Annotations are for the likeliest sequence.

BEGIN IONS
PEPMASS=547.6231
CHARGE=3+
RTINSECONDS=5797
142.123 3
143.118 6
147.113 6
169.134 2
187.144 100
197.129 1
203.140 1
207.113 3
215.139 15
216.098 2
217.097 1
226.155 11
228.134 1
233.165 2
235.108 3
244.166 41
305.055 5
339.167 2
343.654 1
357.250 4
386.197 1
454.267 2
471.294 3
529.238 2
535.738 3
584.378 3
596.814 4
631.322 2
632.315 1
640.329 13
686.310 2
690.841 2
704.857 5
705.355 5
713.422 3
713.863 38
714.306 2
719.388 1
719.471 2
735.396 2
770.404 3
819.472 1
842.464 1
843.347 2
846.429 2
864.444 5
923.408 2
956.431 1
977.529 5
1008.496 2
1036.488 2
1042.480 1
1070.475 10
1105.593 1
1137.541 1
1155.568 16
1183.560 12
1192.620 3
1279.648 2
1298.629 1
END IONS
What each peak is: 147.113 [y1]; 244.166 [y2]; 357.250 [y3]; 471.294 [y4]; 584.378 [y5]; 713.422 [y6]; 864.444 [y7]; 977.529 [y8]; 1105.593 [y9]; 1192.620 [y10]; 596.814 [y10^2]; 1279.648 [y11]; 640.329 [y11^2]; 713.863 [y12^2]; 770.404 [y13^2]; 215.139 [b2]; 226.155 [y2-H2O]; 454.267 [y4-NH3]; 846.429 [y7-H2O]; 631.322 [y11-H2O^2]; 704.857 [y12-H2O^2]; 705.355 [y12-NH3^2]; 197.129 [b2-H2O]; 187.144 [a2]; 207.113 [int(FS-CO)]; 216.098 [int(SQ)]; 217.097 [int(FS-H2O)]; 228.134 [int(LN)]; 235.108 [int(FS)]
Possible peptides:
  TLFSSQIEELNLPK + a sodium ion in place of a proton (+21.982 Da) (site open) (prob. 90%)
From protein: Serine (or cysteine) peptidase inhibitor, clade A, member 3K (Serpina3k, A0A0R4J0I1)
Organism: Mus musculus

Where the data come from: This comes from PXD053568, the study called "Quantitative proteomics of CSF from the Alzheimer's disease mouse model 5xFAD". The sample derives from Mus musculus. The sample: material: cerebrospinal fluid. For digestion, trypsin was used. Data were collected with HCD fragmentation on Q Exactive HF.